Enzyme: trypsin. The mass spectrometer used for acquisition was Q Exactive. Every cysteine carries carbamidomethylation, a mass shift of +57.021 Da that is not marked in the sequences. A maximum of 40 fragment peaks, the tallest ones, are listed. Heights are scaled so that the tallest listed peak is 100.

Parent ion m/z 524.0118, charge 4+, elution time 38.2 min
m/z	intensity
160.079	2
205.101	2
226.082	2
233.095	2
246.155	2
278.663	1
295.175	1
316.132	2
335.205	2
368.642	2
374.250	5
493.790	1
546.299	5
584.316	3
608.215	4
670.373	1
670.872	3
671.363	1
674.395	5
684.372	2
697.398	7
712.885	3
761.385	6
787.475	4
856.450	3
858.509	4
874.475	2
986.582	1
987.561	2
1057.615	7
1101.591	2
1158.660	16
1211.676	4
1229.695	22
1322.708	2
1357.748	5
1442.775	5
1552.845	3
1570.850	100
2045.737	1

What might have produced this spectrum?
MTTCNQQATAQALKGDARK (99%)

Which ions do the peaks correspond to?
374.250 y3 | 546.299 y5 | 674.395 y6 | 787.475 y7 | 858.509 y8 | 986.582 y9 | 493.790 y9 2+ | 1057.615 y10 | 1158.660 y11 | 1229.695 y12 | 1357.748 y13 | 233.095 b2 | 608.215 b5 | 1211.676 y12-H2O | 670.373 y13-H2O 2+ | 670.872 y13-NH3 2+ | 316.132 b3-H2O | 205.101 a2

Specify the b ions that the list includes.
b2 and b5.